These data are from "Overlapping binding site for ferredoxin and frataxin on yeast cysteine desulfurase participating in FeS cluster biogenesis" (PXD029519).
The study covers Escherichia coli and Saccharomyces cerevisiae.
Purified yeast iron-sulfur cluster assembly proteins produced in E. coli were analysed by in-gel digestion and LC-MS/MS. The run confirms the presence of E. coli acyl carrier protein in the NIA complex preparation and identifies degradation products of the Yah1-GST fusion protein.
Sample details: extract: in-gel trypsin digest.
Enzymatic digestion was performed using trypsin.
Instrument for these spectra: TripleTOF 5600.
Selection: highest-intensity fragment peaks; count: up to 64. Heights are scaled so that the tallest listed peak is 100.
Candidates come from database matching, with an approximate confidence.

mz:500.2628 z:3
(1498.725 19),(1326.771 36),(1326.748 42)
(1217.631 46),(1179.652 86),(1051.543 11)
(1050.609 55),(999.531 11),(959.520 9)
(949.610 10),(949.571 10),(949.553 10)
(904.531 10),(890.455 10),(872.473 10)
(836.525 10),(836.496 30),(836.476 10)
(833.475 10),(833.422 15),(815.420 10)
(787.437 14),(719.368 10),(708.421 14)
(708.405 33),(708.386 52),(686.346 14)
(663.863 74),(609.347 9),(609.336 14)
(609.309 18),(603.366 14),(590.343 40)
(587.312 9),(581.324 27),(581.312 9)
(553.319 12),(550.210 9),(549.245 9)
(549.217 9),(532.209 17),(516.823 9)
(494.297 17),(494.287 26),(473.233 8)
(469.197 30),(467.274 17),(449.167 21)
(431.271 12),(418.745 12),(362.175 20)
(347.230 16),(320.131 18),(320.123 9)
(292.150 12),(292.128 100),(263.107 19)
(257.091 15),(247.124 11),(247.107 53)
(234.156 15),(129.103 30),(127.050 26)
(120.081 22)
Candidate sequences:
#1 (cam)-DFETLKVDFLSK	50%
#2 D(cam)FETLKVDFLSK	40%
The doubt is over which residue is modified.
Taxon: Schistosoma japonicum
Ions assigned, assuming the first:
Imm-F: 120.08
y1-H2O: 129.10
a2: 292.13
b2: 320.12
y3: 347.23
y7^2: 418.75
b3: 449.17
y4: 494.30
b4-H2O: 532.21
b4: 550.21
y10-H2O^2: 581.32
y10^2: 590.34
y5: 609.34
y11^2: 663.86
y6: 708.39
y7: 836.50
b7: 890.46
y8: 949.57
y9: 1050.61
y10: 1179.65
y11: 1326.75